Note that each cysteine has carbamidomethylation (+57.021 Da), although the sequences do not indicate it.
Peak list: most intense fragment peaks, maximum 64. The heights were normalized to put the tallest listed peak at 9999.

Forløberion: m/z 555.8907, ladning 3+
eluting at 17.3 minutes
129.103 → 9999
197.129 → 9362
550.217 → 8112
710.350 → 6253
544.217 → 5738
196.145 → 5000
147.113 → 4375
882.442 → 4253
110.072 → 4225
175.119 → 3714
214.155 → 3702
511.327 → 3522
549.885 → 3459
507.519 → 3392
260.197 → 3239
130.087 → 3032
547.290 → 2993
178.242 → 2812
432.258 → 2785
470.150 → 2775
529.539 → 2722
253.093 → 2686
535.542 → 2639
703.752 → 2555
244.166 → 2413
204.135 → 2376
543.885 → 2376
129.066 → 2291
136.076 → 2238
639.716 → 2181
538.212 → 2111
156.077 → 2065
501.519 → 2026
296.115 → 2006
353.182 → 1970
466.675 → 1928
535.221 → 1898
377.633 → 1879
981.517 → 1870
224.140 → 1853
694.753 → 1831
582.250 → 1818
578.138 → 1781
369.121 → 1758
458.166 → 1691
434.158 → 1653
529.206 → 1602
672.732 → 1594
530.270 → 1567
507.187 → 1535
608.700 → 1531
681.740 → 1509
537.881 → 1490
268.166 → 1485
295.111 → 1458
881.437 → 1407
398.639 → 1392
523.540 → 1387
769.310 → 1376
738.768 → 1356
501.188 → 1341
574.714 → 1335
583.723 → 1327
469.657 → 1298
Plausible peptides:
1. QIEETDSDYDREK with a calcium ion in place of two protons (+37.947 Da); the site is not settled, high
Neutral mass: 1664.650 Da
Peak assignments: 129.103: y1-H2O, 130.087: y1-NH3, 136.076: immonium Y, 147.113: y1, 214.155: a2, 224.140: b2-H2O, 353.182: b3-H2O, 432.258: y3, 530.270: y4-NH3, 547.290: y4, 549.885: p-H2O+++, 550.217: p-NH3+++, 574.714: y9-H2O++, 583.723: y9++, 703.752: y11-H2O++, 710.350: y5, 769.310: y12++

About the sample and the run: The sample is from Moorella thermoacetica ATCC 39073. Sample conditions: strain: ATCC 39073. Proteolytic enzyme: trypsin. Acquired on Orbitrap Fusion Lumos with HCD.